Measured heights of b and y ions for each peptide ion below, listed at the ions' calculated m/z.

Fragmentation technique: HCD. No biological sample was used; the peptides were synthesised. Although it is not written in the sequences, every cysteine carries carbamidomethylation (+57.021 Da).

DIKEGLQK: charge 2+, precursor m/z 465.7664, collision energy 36
147.113	83	y1
229.118	10	b2
275.171	18	y2
351.711	30	y6²⁺
357.213	2	b3
388.255	7	y3
408.253	23	y7²⁺
445.277	57	y4
486.256	12	b4
543.277	12	b5
574.320	100	y5
656.361	12	b6
702.414	99	y6
784.420	9	b7
815.499	6	y7

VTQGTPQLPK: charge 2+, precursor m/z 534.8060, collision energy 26
147.113	3	y1
201.123	38	b2
244.166	45	y2
291.684	9	y5²⁺
329.182	3	b3
357.250	10	y3
386.203	3	b4
434.748	43	y8²⁺
485.272	43	y9²⁺
487.251	5	b5
582.361	55	y5
683.409	13	y6
740.430	100	y7
825.446	7	b8
868.489	62	y8
969.536	10	y9

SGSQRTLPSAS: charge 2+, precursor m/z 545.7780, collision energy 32
106.050	9	y1
145.061	6	b2
177.087	13	y2
264.119	4	y3
309.154	3	b6²⁺
361.172	51	y4
365.696	4	b7²⁺
414.222	13	b8²⁺
457.738	8	b9²⁺
493.257	7	b10²⁺
516.253	6	b5
617.300	13	b6
730.384	100	b7
827.437	2	b8
914.469	24	b9
946.495	3	y9
985.506	9	b10

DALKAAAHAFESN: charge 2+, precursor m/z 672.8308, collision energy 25
133.061	7	y1
187.071	11	b2
220.093	9	y2
300.155	13	b3
349.135	9	y3
389.714	8	b8²⁺
425.233	25	b9²⁺
428.250	4	b4
496.204	9	y4
498.767	26	b10²⁺
499.287	15	b5
523.257	14	y10²⁺
563.288	100	b11²⁺
567.241	6	y5
570.325	10	b6
579.799	15	y11²⁺
606.804	55	b12²⁺
615.317	14	y12²⁺
641.362	11	b7
704.300	12	y6
775.337	9	y7
778.421	22	b8
846.374	11	y8
849.458	22	b9
917.411	28	y9
996.526	13	b10
1045.506	12	y10
1125.569	6	b11
1212.601	1	b12

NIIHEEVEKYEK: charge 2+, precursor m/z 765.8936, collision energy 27
147.113	16	y1
228.134	52	b2
276.155	14	y2
341.218	23	b3
439.219	22	y3
478.277	24	b4
567.314	20	y4
595.788	86	y9²⁺
607.320	14	b5
628.320	3	b10²⁺
652.330	100	y10²⁺
692.841	32	b11²⁺
696.356	7	y5
708.872	10	y11²⁺
736.362	9	b6
795.425	8	y6
835.431	14	b7
924.467	17	y7
964.473	17	b8
1053.510	44	y8
1092.568	14	b9
1190.569	62	y9
1255.632	4	b10
1303.653	23	y10
1384.674	4	b11

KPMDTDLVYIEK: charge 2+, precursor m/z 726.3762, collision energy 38
147.113	66	y1
226.155	29	b2
276.155	78	y2
357.195	14	b3
389.239	42	y3
401.194	2	b7²⁺
472.222	12	b4
552.303	76	y4
573.270	7	b5
651.371	22	y5
653.323	2	b11²⁺
662.329	8	y11²⁺
688.297	34	b6
764.455	15	y6
801.381	66	b7
879.482	7	y7
900.450	100	b8
980.530	14	y8
1063.513	49	b9
1095.557	22	y9
1176.597	7	b10
1226.597	17	y10
1305.640	5	b11
1323.650	17	y11

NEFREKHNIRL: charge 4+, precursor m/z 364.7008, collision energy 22
132.102	1	y1
244.093	4	b2
258.169	2	y4²⁺
288.203	7	y2
326.698	14	y5²⁺
355.881	5	y8³⁺
390.746	4	y6²⁺
401.287	5	y3
404.904	89	y9³⁺
447.918	100	y10³⁺
455.267	3	y7²⁺
515.330	12	y4
652.389	3	y5

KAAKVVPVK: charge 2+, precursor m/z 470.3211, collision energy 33
147.113	100	y1
246.181	13	y2
343.234	72	y3
347.734	26	b7²⁺
442.302	17	y4
597.408	38	b6
669.466	15	y6
694.461	19	b7
740.503	43	y7
793.529	34	b8
811.540	53	y8